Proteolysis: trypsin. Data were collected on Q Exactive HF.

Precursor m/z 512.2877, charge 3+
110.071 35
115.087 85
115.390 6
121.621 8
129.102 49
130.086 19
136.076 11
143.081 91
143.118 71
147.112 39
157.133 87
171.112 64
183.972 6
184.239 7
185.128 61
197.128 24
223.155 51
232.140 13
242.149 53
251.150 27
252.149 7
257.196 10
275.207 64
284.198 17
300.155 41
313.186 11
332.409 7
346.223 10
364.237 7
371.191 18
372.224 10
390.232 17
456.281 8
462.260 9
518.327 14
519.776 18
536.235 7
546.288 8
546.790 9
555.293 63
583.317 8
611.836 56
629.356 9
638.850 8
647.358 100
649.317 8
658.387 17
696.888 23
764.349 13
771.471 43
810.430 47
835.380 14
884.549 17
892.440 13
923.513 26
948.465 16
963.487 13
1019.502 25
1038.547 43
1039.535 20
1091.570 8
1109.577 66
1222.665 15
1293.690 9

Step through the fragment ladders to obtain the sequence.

Converting the precursor at m/z 512.2877 (3+) to neutral mass gives 1533.841 Da.

y series | from C-terminus | start H2O + H+ (19.018):
y1 147.112: +128.094 = K
y2 275.207: +128.095 = K
y3 390.232: +115.025 = D
y4 518.327: +128.095 = K
y6 810.430: +292.103 = a gap consistent with E + Y
y7 923.513: +113.083 = L/I
y8 1038.547: +115.034 = D
y9 1109.577: +71.030 = A
y10 1222.665: +113.088 = L/I
y11 1293.690: +71.025 = A
From the final y ion to the full peptide (MH+): 241.16 = a gap consistent with L/I + Q

b-ion ladder, read starting at the N-terminus, from a single proton (1.007):
b2 143.081: +142.074 = a gap consistent with A + A
b3 242.149: +99.068 = V
b4 313.186: +71.037 = A

Partial sequence: (142.074 Da)VALADL(292.103 Da)KDKK. Read L as L or I.

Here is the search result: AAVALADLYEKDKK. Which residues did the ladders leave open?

The gap of 142.074 is AA, calculated 142.074.
The gap of 292.103 is YE, calculated 292.106.
Whole peptide: calculated 1533.840 Da, measured 1533.841.

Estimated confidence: 99%
Peak assignments: [(647.358, "y11++"), (143.081, "b2"), (157.133, "internal-AL-CO"), (115.087, "a2"), (143.118, "internal-AV-CO"), (1109.577, "y9"), (275.207, "y2"), (171.112, "internal-AV"), (555.293, "y9++"), (185.128, "internal-AL"), (611.836, "y10++"), (242.149, "b3"), (129.102, "y1-H2O"), (810.430, "y6"), (1038.547, "y8"), (300.155, "internal-LAD"), (147.112, "y1"), (923.513, "y7"), (696.888, "y12++"), (130.086, "y1-NH3"), (519.776, "y8++"), (371.191, "internal-ALAD"), (390.232, "y3"), (284.198, "internal-VAL"), (1222.665, "y10"), (518.327, "y4"), (136.076, "imm Y"), (313.186, "b4"), (372.224, "y3-H2O"), (257.196, "y2-H2O"), (1293.690, "y11"), (462.260, "y7++"), (546.790, "y9-H2O++ isotope"), (629.356, "y5-H2O"), (546.288, "y9-H2O++"), (638.850, "y11-NH3++"), (1091.570, "y9-H2O"), (536.235, "internal-YEKD")]